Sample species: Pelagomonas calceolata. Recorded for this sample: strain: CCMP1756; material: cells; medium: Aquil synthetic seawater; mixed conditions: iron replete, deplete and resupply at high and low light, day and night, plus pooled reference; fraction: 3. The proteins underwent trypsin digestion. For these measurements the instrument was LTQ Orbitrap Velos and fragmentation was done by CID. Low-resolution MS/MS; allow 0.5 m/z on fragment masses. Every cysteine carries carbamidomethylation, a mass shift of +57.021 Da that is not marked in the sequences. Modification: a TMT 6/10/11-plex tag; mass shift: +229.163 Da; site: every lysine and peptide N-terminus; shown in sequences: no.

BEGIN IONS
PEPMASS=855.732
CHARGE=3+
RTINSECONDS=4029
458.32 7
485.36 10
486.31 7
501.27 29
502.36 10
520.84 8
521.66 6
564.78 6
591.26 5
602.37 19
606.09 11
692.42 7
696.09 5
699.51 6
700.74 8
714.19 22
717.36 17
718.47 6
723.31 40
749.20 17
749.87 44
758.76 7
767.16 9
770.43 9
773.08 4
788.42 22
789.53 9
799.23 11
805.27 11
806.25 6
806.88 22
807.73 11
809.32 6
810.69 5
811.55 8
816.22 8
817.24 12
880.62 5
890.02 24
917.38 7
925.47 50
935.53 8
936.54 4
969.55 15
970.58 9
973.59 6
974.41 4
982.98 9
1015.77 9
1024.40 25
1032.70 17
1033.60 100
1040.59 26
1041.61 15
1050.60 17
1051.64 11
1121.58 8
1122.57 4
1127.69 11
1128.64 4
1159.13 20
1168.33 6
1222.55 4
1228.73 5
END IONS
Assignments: 501.27: y5; 602.37: y6; 717.36: y7; 788.42: y8; 935.53: y9; 1050.60: y10; 1121.58: y11; 1222.55: y12; 458.32: b2; 692.42: b4; 969.55: b6; 1040.59: b7; 1127.69: b8; 1228.73: b9; 723.31: b11++; 816.22: b13++; 770.43: y8-H2O; 806.88: b13-H2O++; 973.59: b16-H2O++; 502.36: y5 isotope; 718.47: y7 isotope; 789.53: y8 isotope; 936.54: y9 isotope; 970.58: b6 isotope; 1041.61: b7 isotope; 1051.64: y10 isotope; 1122.57: y11 isotope; 1128.64: b8 isotope
Possible identities:
1) DISFNYASTDTADFADTPTANV | 0.99
Modified residues: only the fixed ones
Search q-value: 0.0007
From protein: Ribulose bisphosphate carboxylase large chain (PCAL00307_LOCUS749, A0A7S3ZJL7)
Taxon: Pelagomonas calceolata
Precursor neutral mass: 2564.174 Da